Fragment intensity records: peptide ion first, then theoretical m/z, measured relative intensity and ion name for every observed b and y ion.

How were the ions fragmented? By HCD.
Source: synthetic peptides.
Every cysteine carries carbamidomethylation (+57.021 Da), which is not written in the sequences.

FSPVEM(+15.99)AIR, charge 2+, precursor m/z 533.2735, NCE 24
```
#1 235.1077 : 70 <b(2)>
#2 416.2233 : 1000 <y(7) 2+>
#3 459.7393 : 60 <y(8) 2+>
#4 635.3181 : 40 <y(5)>
#5 734.3865 : 20 <y(6)>
#6 831.4393 : 110 <y(7)>
```

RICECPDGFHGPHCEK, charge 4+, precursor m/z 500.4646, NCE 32
```
#1 147.1128 : 80 <y(1)>
#2 215.6152 : 100 <b(3) 2+>
#3 270.1924 : 230 <b(2)>
#4 276.1554 : 20 <y(2)>
#5 280.1365 : 120 <b(4) 2+>
#6 364.1632 : 50 <y(6) 2+>
#7 427.5208 : 260 <y(11) 3+>
#8 430.2231 : 480 <b(3)>
#9 432.6927 : 180 <y(7) 2+>
#10 436.1860 : 160 <y(3)>
#11 480.8643 : 20 <y(12) 3+>
#12 506.2269 : 30 <y(8) 2+>
#13 534.7376 : 380 <y(9) 2+>
#14 559.2657 : 940 <b(4)>
#15 568.2366 : 30 <b(9) 2+>
#16 573.2449 : 80 <y(4)>
#17 592.2511 : 330 <y(10) 2+>
#18 640.7775 : 1000 <y(11) 2+>
#19 670.2977 : 160 <y(5)>
#20 719.2963 : 240 <b(5)>
#21 720.7928 : 50 <y(12) 2+>
#22 727.3192 : 380 <y(6)>
#23 864.3781 : 160 <y(7)>
#24 1068.4680 : 40 <y(9)>
#25 1183.4949 : 40 <y(10)>
```

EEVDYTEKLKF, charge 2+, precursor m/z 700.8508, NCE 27
```
#1 166.0863 : 120 <y(1)>
#2 259.0925 : 1000 <b(2)>
#3 294.1812 : 380 <y(2)>
#4 358.1609 : 110 <b(3)>
#5 407.2653 : 110 <y(3)>
#6 464.7606 : 130 <y(7) 2+>
#7 473.1878 : 120 <b(4)>
#8 522.2740 : 170 <y(8) 2+>
#9 535.3602 : 210 <y(4)>
#10 571.8082 : 410 <y(9) 2+>
#11 636.2512 : 30 <b(5)>
#12 664.4028 : 180 <y(5)>
#13 737.2988 : 30 <b(6)>
#14 765.4505 : 490 <y(6)>
#15 866.3414 : 30 <b(7)>
#16 928.5139 : 400 <y(7)>
#17 994.4364 : 50 <b(8)>
#18 1043.5408 : 710 <y(8)>
#19 1107.5204 : 240 <b(9)>
#20 1142.6093 : 430 <y(9)>
#21 1235.6154 : 20 <b(10)>
#22 1271.6519 : 10 <y(10)>
```

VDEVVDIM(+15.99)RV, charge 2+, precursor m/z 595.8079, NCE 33
```
#1 118.0863 : 40 <y(1)>
#2 215.1026 : 790 <b(2)>
#3 274.1874 : 60 <y(2)>
#4 344.1452 : 1000 <b(3)>
#5 374.7047 : 20 <y(6) 2+>
#6 421.2228 : 130 <y(3)>
#7 443.2137 : 240 <b(4)>
#8 534.3068 : 310 <y(4)>
#9 649.3338 : 680 <y(5)>
#10 748.4022 : 920 <y(6)>
#11 847.4706 : 280 <y(7)>
#12 976.5132 : 200 <y(8)>
#13 1073.5295 : 30 <b(9)>
#14 1091.5402 : 220 <y(9)>
```

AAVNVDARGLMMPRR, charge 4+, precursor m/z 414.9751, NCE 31
```
#1 143.0815 : 180 <b(2)>
#2 175.1190 : 260 <y(1)>
#3 187.1093 : 10 <y(4) 3+>
#4 214.6400 : 30 <y(3) 2+>
#5 242.1499 : 80 <b(3)>
#6 345.6805 : 10 <y(5) 2+>
#7 356.1928 : 10 <b(4)>
#8 363.2040 : 570 <y(9) 3+>
#9 401.5464 : 80 <y(10) 3+>
#10 402.2226 : 20 <y(6) 2+>
#11 428.2728 : 90 <y(3)>
#12 430.7333 : 60 <y(7) 2+>
#13 434.5692 : 160 <y(11) 3+>
#14 472.5835 : 1000 <y(12) 3+>
#15 505.6063 : 970 <y(13) 3+>
#16 508.7838 : 420 <y(8) 2+>
#17 529.2853 : 290 <y(14) 3+>
#18 544.3024 : 150 <y(9) 2+>
#19 559.3133 : 20 <y(4)>
#20 601.8159 : 130 <y(10) 2+>
#21 651.3501 : 120 <y(11) 2+>
#22 708.3716 : 240 <y(12) 2+>
```

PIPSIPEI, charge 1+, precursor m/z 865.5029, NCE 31
```
#1 211.1441 : 260 <b(2)>
#2 261.1445 : 30 <y(2)>
#3 308.1969 : 30 <b(3)>
#4 358.1973 : 1000 <y(3)>
#5 395.2289 : 230 <b(4)>
#6 471.2813 : 90 <y(4)>
#7 508.3130 : 120 <b(5)>
#8 655.3661 : 230 <y(6)>
```

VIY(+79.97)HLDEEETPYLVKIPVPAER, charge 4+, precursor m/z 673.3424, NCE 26
```
#1 175.1190 : 30 <y(1)>
#2 213.1598 : 110 <b(2)>
#3 236.6293 : 100 <y(4) 2+>
#4 334.6899 : 70 <y(6) 2+>
#5 391.2320 : 30 <y(7) 2+>
#6 411.1833 : 100 <b(6) 2+>
#7 455.2794 : 60 <y(8) 2+>
#8 461.2783 : 240 <y(12) 3+>
#9 472.2514 : 420 <y(4)>
#10 475.7046 : 90 <b(7) 2+>
#11 494.9608 : 70 <y(13) 3+>
#12 540.2259 : 160 <b(8) 2+>
#13 571.3198 : 40 <y(5)>
#14 593.2484 : 50 <b(4)>
#15 604.7472 : 220 <b(9) 2+>
#16 642.8873 : 80 <y(11) 2+>
#17 655.2711 : 280 <b(10) 2+>
#18 668.3726 : 1000 <y(6)>
#19 691.4138 : 850 <y(12) 2+>
#20 703.7974 : 50 <b(11) 2+>
#21 741.9376 : 250 <y(13) 2+>
#22 781.4567 : 190 <y(7)>
#23 785.3291 : 80 <b(12) 2+>
#24 806.4589 : 210 <y(14) 2+>
#25 821.3593 : 100 <b(6)>
#26 826.7366 : 540 <y(20) 3+>
#27 841.8711 : 80 <b(13) 2+>
#28 864.4313 : 260 <y(21) 3+>
#29 870.9802 : 120 <y(15) 2+>
#30 891.4053 : 60 <b(14) 2+>
#31 909.5516 : 110 <y(8)>
#32 935.5015 : 50 <y(16) 2+>
#33 950.4019 : 120 <b(7)>
#34 955.4528 : 50 <b(15) 2+>
#35 993.0150 : 60 <y(17) 2+>
#36 1008.6201 : 40 <y(9)>
#37 1011.9948 : 60 <b(16) 2+>
#38 1079.4445 : 70 <b(8)>
#39 1208.4871 : 120 <b(9)>
#40 1309.5348 : 90 <b(10)>
```

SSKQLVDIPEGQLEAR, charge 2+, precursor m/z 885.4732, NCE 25
```
#1 175.1190 : 20 <y(1)>
#2 246.1561 : 60 <y(2)>
#3 303.1663 : 80 <b(3)>
#4 375.1987 : 10 <y(3)>
#5 431.2249 : 100 <b(4)>
#6 488.2827 : 20 <y(4)>
#7 544.3090 : 200 <b(5)>
#8 643.3774 : 270 <b(6)>
#9 673.3628 : 70 <y(6)>
#10 734.3937 : 20 <y(13) 2+>
#11 758.4043 : 230 <b(7)>
#12 798.4412 : 150 <y(14) 2+>
#13 871.4883 : 470 <b(8)>
#14 899.4581 : 1000 <y(8)>
#15 1012.5422 : 240 <y(9)>
#16 1127.5691 : 430 <y(10)>
#17 1226.6376 : 250 <y(11)>
#18 1339.7216 : 150 <y(12)>
#19 1467.7802 : 40 <y(13)>
#20 1524.7904 : 20 <b(14)>
```

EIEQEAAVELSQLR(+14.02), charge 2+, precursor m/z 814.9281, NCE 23
```
#1 243.1339 : 90 <b(2)>
#2 302.2187 : 140 <y(2)>
#3 500.2351 : 90 <b(4)>
#4 517.3093 : 430 <y(4)>
#5 629.2777 : 110 <b(5)>
#6 630.3933 : 430 <y(5)>
#7 693.8648 : 90 <y(12) 2+>
#8 700.3148 : 250 <b(6)>
#9 759.4359 : 1000 <y(6)>
#10 771.3519 : 270 <b(7)>
#11 858.5043 : 830 <y(7)>
#12 870.4203 : 380 <b(8)>
#13 929.5414 : 950 <y(8)>
#14 999.4630 : 130 <b(9)>
#15 1000.5786 : 800 <y(9)>
#16 1129.6212 : 450 <y(10)>
#17 1257.6797 : 120 <y(11)>
#18 1386.7223 : 90 <y(12)>
```

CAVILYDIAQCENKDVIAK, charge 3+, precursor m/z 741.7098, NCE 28
```
#1 147.1128 : 240 <y(1)>
#2 218.1499 : 150 <y(2)>
#3 232.0750 : 580 <b(2)>
#4 331.1435 : 780 <b(3)>
#5 331.2340 : 80 <y(3)>
#6 430.3024 : 80 <y(4)>
#7 444.2275 : 150 <b(4)>
#8 638.3217 : 90 <y(11) 2+>
#9 694.8638 : 110 <y(12) 2+>
#10 720.3749 : 140 <b(6)>
#11 752.3772 : 230 <y(13) 2+>
#12 833.9089 : 690 <y(14) 2+>
#13 835.4019 : 100 <b(7)>
#14 890.4509 : 1000 <y(15) 2+>
#15 946.9930 : 890 <y(16) 2+>
#16 996.5272 : 520 <y(17) 2+>
#17 1032.0457 : 150 <y(18) 2+>
#18 1076.5405 : 140 <y(9)>
#19 1204.5990 : 130 <y(10)>
#20 1275.6361 : 240 <y(11)>
```

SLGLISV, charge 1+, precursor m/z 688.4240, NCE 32
```
#1 201.1234 : 390 <b(2)>
#2 205.1183 : 150 <y(2)>
#3 258.1448 : 1000 <b(3)>
#4 318.2024 : 70 <y(3)>
#5 371.2289 : 820 <b(4)>
#6 484.3130 : 130 <b(5)>
#7 571.3450 : 30 <b(6)>
```